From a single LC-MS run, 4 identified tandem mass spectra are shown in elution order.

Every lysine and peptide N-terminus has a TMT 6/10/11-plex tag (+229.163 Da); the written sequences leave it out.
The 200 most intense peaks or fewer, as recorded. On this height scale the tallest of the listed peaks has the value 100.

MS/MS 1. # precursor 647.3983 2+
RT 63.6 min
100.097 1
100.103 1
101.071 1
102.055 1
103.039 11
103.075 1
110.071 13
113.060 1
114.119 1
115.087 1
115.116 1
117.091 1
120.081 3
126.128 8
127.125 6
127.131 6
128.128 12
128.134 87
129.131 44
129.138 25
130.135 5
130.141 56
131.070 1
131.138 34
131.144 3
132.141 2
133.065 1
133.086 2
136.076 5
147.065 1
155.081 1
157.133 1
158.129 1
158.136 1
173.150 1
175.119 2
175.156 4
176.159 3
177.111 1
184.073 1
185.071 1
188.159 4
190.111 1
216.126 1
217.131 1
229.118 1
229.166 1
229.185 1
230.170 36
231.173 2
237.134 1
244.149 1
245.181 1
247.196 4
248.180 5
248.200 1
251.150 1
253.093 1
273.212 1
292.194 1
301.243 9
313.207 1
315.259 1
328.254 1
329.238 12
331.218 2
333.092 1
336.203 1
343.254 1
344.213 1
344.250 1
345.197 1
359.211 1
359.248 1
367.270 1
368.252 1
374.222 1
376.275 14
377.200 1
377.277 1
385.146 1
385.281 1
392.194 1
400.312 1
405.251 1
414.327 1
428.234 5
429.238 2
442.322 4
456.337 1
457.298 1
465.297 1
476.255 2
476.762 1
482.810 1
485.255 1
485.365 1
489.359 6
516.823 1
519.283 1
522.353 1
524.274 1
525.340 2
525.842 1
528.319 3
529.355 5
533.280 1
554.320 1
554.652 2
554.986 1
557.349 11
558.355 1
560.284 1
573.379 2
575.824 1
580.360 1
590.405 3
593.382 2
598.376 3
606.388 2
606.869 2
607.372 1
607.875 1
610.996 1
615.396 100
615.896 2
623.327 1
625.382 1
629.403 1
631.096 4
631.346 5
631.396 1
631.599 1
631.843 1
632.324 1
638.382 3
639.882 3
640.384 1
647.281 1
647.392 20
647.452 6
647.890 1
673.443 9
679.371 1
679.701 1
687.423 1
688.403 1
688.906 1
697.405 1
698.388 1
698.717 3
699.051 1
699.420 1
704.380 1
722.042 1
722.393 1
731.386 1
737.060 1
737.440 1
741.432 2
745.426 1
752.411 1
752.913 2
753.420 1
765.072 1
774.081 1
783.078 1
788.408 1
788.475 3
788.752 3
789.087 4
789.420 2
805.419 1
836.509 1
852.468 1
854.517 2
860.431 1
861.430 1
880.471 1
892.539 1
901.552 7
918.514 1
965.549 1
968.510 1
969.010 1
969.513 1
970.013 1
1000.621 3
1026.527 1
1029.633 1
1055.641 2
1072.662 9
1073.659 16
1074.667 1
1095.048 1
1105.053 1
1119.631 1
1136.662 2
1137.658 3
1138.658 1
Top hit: VLDM(+15.99)TIK
Probability: 99%
Other contenders: none
Theoretical neutral mass: 1292.7780 Da
Error: +3.2 ppm
Share of listed intensity explained: 71%
Bond coverage: 6 of 6
What each peak is: 126.128 = reporter ion, 127.125 = reporter ion, 127.131 = reporter ion, 128.128 = reporter ion, 128.134 = reporter ion, 129.131 = reporter ion, 129.138 = reporter ion, 130.135 = reporter ion, 130.141 = reporter ion, 131.138 = reporter ion, 131.144 = reporter ion, 132.141 = reporter ion isotope, 230.170 = whole tag, 231.173 = whole tag isotope, 301.243 = a1, 329.238 = b1, 359.248 = y1-NH3, 376.275 = y1, 377.277 = y1 isotope, 414.327 = a2, 442.322 = b2, 489.359 = y2, 529.355 = a3, 557.349 = b3, 558.355 = b3 isotope, 573.379 = y3-NH3, 590.405 = y3, 615.396 = prec-CH4SO^2, 615.896 = prec-CH4SO^2 isotope, 640.384 = b4-CH4SO, 647.392 = prec^2, 647.890 = prec^2 isotope, 673.443 = y4-CH4SO, 704.380 = b4, 737.440 = y4, 741.432 = b5-CH4SO, 788.475 = y5-CH4SO, 852.468 = y5, 854.517 = b6-CH4SO, 901.552 = y6-CH4SO, 918.514 = b6, 965.549 = y6

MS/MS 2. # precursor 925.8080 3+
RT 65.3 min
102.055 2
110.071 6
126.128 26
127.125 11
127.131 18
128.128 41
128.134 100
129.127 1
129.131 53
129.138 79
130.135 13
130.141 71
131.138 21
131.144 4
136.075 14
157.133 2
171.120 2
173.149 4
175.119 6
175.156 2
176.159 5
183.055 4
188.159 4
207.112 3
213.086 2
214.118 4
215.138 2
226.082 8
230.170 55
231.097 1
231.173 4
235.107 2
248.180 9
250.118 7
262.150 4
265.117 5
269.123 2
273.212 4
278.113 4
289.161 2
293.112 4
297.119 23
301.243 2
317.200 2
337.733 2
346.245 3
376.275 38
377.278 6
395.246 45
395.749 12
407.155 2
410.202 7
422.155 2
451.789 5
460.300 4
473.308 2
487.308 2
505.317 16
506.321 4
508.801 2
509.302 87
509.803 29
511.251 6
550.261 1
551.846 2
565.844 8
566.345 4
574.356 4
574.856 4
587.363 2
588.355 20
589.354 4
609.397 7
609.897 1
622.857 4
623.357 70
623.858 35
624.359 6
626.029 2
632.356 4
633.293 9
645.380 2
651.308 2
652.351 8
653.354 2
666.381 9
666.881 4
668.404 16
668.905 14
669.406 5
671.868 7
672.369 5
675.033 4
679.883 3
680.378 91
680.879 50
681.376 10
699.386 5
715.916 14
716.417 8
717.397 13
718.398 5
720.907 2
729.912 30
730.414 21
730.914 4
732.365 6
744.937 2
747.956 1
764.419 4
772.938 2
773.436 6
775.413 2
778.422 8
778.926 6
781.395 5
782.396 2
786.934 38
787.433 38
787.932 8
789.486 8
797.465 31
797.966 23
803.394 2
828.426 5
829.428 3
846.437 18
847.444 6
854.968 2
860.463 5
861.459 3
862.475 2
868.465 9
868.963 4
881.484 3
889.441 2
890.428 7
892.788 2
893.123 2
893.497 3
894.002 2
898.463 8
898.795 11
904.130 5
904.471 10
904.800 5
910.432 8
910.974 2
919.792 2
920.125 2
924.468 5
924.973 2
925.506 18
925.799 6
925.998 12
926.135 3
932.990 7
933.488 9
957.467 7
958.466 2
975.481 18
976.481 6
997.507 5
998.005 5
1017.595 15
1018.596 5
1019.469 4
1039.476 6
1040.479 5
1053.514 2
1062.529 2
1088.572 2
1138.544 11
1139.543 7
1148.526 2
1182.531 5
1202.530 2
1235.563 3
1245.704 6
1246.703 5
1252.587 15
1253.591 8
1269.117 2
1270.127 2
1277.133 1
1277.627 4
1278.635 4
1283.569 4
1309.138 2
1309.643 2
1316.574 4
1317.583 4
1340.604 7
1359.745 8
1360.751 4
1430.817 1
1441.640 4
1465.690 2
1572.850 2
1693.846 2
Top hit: SKDLDIN(+0.98)NVNYEEEM(+15.99)EK isolated at M+1
Probability: 90%
Other contenders: none
Theoretical neutral mass: 2773.3936 Da
Share of listed intensity explained: 74%
Bond coverage: 16 of 16
What each peak is: 102.055 = E immonium, 126.128 = reporter ion, 127.125 = reporter ion, 127.131 = reporter ion, 128.128 = reporter ion, 128.134 = reporter ion, 129.127 = reporter ion, 129.131 = reporter ion, 129.138 = reporter ion, 130.135 = reporter ion, 130.141 = reporter ion, 131.138 = reporter ion, 131.144 = reporter ion, 136.075 = Y immonium, 214.118 = internal NV, 230.170 = whole tag, 231.173 = whole tag isotope, 250.118 = internal NY-CO, 265.117 = internal YE-CO, 278.113 = internal NY, 293.112 = internal YE, 317.200 = b1, 337.733 = b2^2, 376.275 = y1, 377.278 = y1 isotope, 395.246 = b3^2, 395.749 = b3^2 isotope, 407.155 = internal NYE, 422.155 = internal YEE, 451.789 = b4^2, 487.308 = y2-H2O, 505.317 = y2, 506.321 = y2 isotope, 509.302 = b5^2, 509.803 = b5^2 isotope, 565.844 = b6^2, 566.345 = b6^2 isotope, 588.355 = y3-CH4SO, 589.354 = y3-CH4SO isotope, 623.357 = b7^2, 623.858 = b7^2 isotope, 624.359 = b7^2 2nd isotope, 652.351 = y3, 653.354 = y3 isotope, 671.868 = b8-NH3^2, 672.369 = b8-NH3^2 isotope, 680.378 = b8^2, 680.879 = b8^2 isotope, 681.376 = b8^2 2nd isotope, 717.397 = y4-CH4SO, 718.398 = y4-CH4SO isotope, 720.907 = b9-H2O^2, 729.912 = b9^2, 730.414 = b9^2 isotope, 730.914 = b9^2 2nd isotope, 778.422 = b10-NH3^2, 778.926 = b10-NH3^2 isotope, 781.395 = y4, 782.396 = y4 isotope, 786.934 = b10^2, 787.433 = b10^2 isotope, 787.932 = b10^2 2nd isotope, 789.486 = b3, 846.437 = y5-CH4SO, 847.444 = y5-CH4SO isotope, 868.465 = b11^2, 868.963 = b11^2 isotope, 910.432 = y5, 919.792 = prec-NH3^3, 920.125 = prec-NH3^3 isotope, 932.990 = b12^2, 933.488 = b12^2 isotope, 975.481 = y6-CH4SO, 976.481 = y6-CH4SO isotope, 997.507 = b13^2, 998.005 = b13^2 isotope, 1017.595 = b5, 1018.596 = b5 isotope, 1039.476 = y6, 1040.479 = y6 isotope, 1053.514 = b14-NH3^2, 1138.544 = y7-CH4SO, 1139.543 = y7-CH4SO isotope, 1245.704 = b7, 1246.703 = b7 isotope, 1252.587 = y8-CH4SO, 1253.591 = y8-CH4SO isotope, 1316.574 = y8, 1317.583 = y8 isotope, 1359.745 = b8, 1360.751 = b8 isotope, 1465.690 = y10-CH4SO, 1572.850 = b10

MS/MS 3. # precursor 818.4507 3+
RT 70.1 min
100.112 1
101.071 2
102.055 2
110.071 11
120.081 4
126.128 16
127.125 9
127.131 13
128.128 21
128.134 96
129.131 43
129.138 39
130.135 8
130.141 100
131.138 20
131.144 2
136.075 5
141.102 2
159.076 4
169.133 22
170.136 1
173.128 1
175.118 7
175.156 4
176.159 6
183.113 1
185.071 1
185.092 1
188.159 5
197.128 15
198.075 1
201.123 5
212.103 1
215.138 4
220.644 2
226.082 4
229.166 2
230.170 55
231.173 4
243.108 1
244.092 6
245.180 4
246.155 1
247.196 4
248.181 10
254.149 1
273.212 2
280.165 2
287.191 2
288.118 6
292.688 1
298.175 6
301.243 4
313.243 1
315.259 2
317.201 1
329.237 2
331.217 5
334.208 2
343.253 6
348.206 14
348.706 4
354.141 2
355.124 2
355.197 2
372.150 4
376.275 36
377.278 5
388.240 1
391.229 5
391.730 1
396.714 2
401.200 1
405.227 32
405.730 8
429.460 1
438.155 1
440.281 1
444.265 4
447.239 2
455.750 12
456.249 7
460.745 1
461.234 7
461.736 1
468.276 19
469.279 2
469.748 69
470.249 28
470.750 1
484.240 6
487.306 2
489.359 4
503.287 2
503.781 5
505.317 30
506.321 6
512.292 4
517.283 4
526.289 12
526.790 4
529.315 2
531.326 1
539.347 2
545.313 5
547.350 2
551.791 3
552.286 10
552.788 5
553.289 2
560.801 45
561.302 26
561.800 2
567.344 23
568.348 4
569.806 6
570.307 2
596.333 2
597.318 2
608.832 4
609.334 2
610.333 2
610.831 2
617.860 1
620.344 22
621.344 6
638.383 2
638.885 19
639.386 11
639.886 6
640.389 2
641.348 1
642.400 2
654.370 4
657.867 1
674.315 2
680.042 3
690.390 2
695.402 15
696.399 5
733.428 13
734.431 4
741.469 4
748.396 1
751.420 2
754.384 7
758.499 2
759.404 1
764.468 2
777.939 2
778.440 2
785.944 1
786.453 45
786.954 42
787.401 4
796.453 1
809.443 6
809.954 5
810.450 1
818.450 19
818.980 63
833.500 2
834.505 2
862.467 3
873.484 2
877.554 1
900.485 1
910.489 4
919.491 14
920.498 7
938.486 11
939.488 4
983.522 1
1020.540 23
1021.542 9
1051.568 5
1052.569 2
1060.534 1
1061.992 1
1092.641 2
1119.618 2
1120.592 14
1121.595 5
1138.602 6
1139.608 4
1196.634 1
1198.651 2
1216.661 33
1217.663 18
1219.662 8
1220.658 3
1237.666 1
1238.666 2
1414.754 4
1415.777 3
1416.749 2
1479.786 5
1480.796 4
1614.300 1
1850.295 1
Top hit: THVQNEISVPVTGEIDEK
Probability: 99%
Other contenders: none
Theoretical neutral mass: 2452.3215 Da
Error: +3.6 ppm
Share of listed intensity explained: 74%
Bond coverage: 17 of 17
What each peak is: 101.071 = Q immonium, 102.055 = E immonium, 110.071 = H immonium, 126.128 = reporter ion, 127.125 = reporter ion, 127.131 = reporter ion, 128.128 = reporter ion, 128.134 = reporter ion, 129.131 = reporter ion, 129.138 = reporter ion, 130.135 = reporter ion, 130.141 = reporter ion, 131.138 = reporter ion, 131.144 = reporter ion, 159.076 = internal TG, 169.133 = internal VP-CO, 170.136 = internal VP-CO isotope, 173.128 = internal IS-CO, 183.113 = internal IS-H2O, 197.128 = internal VP, 201.123 = internal IS, 226.082 = internal NE-H2O, 230.170 = whole tag, 231.173 = whole tag isotope, 243.108 = internal QN, 244.092 = internal NE, 280.165 = internal PVT-H2O, 288.118 = internal TGE, 298.175 = internal PVT, 331.217 = b1, 348.206 = b4^2, 348.706 = b4^2 isotope, 354.141 = internal QNE-H2O, 355.197 = internal PVTG, 372.150 = internal QNE, 376.275 = y1, 377.278 = y1 isotope, 396.714 = b5-NH3^2, 401.200 = internal TGEI, 405.227 = b5^2, 405.730 = b5^2 isotope, 440.281 = a2, 460.745 = b6-H2O^2, 461.234 = b6-NH3^2, 461.736 = b6-NH3^2 isotope, 468.276 = b2, 469.279 = b2 isotope, 469.748 = b6^2, 470.249 = b6^2 isotope, 470.750 = b6^2 2nd isotope, 484.240 = internal PVTGE, 487.306 = y2-H2O, 505.317 = y2, 506.321 = y2 isotope, 517.283 = b7-H2O^2, 526.289 = b7^2, 526.790 = b7^2 isotope, 539.347 = a3, 551.791 = y8-NH3^2, 560.801 = b8-H2O^2, 561.302 = b8-H2O^2 isotope, 561.800 = b8-H2O^2 2nd isotope, 567.344 = b3, 568.348 = b3 isotope, 569.806 = b8^2, 570.307 = b8^2 isotope, 608.832 = y9^2, 609.334 = y9^2 isotope, 610.333 = b9-H2O^2, 610.831 = b9-H2O^2 isotope, 620.344 = y3, 621.344 = y3 isotope, 695.402 = b4, 696.399 = b4 isotope, 733.428 = y4, 734.431 = y4 isotope, 759.404 = b12-NH3^2, 809.443 = b5, 810.450 = b5 isotope, 818.450 = prec^3, 862.467 = y5, 910.489 = a6, 919.491 = y6, 920.498 = y6 isotope, 938.486 = b6, 939.488 = b6 isotope, 1020.540 = y7, 1021.542 = y7 isotope, 1051.568 = b7, 1052.569 = b7 isotope, 1119.618 = y8, 1120.592 = b8-H2O, 1121.595 = b8-H2O isotope, 1138.602 = b8, 1139.608 = b8 isotope, 1198.651 = y9-H2O, 1216.661 = y9, 1217.663 = y9 isotope, 1219.662 = b9-H2O, 1220.658 = b9-H2O isotope, 1237.666 = b9, 1238.666 = b9 isotope, 1415.777 = b11-H2O

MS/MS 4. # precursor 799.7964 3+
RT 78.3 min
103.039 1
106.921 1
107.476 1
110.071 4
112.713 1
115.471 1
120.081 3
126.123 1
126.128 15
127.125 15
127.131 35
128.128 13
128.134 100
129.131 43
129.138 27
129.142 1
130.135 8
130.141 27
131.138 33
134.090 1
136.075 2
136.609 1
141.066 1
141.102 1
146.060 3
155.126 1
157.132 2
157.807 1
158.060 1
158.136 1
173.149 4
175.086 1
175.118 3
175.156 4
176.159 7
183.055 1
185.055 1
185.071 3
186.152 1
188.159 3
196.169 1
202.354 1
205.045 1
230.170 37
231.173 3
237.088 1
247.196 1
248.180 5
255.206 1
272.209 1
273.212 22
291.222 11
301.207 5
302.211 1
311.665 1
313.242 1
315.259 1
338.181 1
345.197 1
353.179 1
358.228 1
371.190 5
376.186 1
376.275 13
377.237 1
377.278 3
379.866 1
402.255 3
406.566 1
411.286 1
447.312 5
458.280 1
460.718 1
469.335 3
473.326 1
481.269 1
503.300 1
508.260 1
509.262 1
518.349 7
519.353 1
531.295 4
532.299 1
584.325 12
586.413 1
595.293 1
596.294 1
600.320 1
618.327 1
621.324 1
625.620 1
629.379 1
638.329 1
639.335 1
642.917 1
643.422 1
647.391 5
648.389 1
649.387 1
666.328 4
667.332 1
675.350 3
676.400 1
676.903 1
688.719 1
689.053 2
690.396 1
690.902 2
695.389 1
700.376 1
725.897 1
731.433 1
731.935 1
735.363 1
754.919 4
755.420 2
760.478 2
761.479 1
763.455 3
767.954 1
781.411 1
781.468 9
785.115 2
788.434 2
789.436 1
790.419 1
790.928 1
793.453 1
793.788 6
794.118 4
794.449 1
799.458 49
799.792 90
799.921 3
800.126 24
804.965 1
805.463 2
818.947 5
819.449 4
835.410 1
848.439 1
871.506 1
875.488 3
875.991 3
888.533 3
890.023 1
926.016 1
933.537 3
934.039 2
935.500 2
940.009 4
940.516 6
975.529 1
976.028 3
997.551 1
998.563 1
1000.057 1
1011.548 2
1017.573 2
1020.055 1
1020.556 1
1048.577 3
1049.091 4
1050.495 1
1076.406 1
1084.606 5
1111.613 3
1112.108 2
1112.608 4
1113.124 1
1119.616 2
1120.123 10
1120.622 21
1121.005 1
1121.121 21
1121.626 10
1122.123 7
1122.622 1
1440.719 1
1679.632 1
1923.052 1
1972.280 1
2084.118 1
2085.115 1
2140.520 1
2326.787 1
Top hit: ATESGLFSKEQLEAAK isolated at M+1
Probability: 99%
Other contenders: none
Theoretical neutral mass: 2395.3567 Da
Share of listed intensity explained: 74%
Bond coverage: 14 of 15
What each peak is: 120.081 = F immonium, 126.123 = reporter ion, 126.128 = reporter ion, 127.125 = reporter ion, 127.131 = reporter ion, 128.128 = reporter ion, 128.134 = reporter ion, 129.131 = reporter ion, 129.138 = reporter ion, 129.142 = reporter ion, 130.135 = reporter ion, 130.141 = reporter ion, 131.138 = reporter ion, 230.170 = whole tag, 231.173 = whole tag isotope, 273.212 = a1, 301.207 = b1, 302.211 = b1 isotope, 353.179 = internal EQL-H2O, 371.190 = internal EQL, 376.275 = y1, 377.278 = y1 isotope, 402.255 = b2, 447.312 = y2, 503.300 = a3, 518.349 = y3, 519.353 = y3 isotope, 531.295 = b3, 532.299 = b3 isotope, 600.320 = b4-H2O, 618.327 = b4, 629.379 = y4-H2O, 647.391 = y4, 648.389 = y4 isotope, 649.387 = y4 2nd isotope, 675.350 = b5, 690.396 = b9^2, 690.902 = b9^2 isotope, 731.433 = y9^2, 731.935 = y9^2 isotope, 754.919 = b10^2, 755.420 = b10^2 isotope, 760.478 = y5, 761.479 = y5 isotope, 788.434 = b6, 789.436 = b6 isotope, 793.453 = prec-H2O^3, 793.788 = prec-NH3^3, 794.118 = prec-NH3^3 isotope, 794.449 = prec-NH3^3 2nd isotope, 799.458 = prec^3, 799.792 = prec^3 isotope, 800.126 = prec^3 2nd isotope, 804.965 = y10^2, 805.463 = y10^2 isotope, 818.947 = b11^2, 819.449 = b11^2 isotope, 871.506 = y6-NH3, 875.488 = b12^2, 875.991 = b12^2 isotope, 888.533 = y6, 890.023 = y12^2, 933.537 = y13^2, 934.039 = y13^2 isotope, 935.500 = b7, 940.009 = b13^2, 940.516 = b13^2 isotope, 975.529 = b14^2, 976.028 = b14^2 isotope, 1017.573 = y7, 1048.577 = y15^2

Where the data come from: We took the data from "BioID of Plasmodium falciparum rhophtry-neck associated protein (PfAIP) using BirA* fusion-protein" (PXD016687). The sample comes from Plasmodium falciparum. The study characterises the rhoptry protein ARO and its interacting protein AIP in Plasmodium falciparum and their role in red blood cell invasion. Proximity biotinylation (DiQ-BioID) was used: parasites expressing PfAIP-2xFKBP-GFP and a mCherry-FRB-BirA* ligase were split into rapalog-treated and untreated cultures, biotinylated proteins were enriched and compared by TMT labelling. Schizont-stage infected erythrocytes purified, lysed; streptavidin pull-down of biotinylated proteins, on-bead trypsin digestion, TMT6plex labelling and pooling; nanoLC C18 (HSS T3), Q Exactive Plus, positive DDA. Recorded for this sample: material: schizont-infected erythrocytes; genotype: PfAIP-2xFKBP-GFP with mCherry-FRB-BirA* ligase; extract: streptavidin enrichment of biotinylated proteins; method: TMT labelling, nanoLC-MS/MS Q Exactive Plus, positive DDA; mixed samples: rapalog-treated and untreated. Peptides were generated by digestion with trypsin.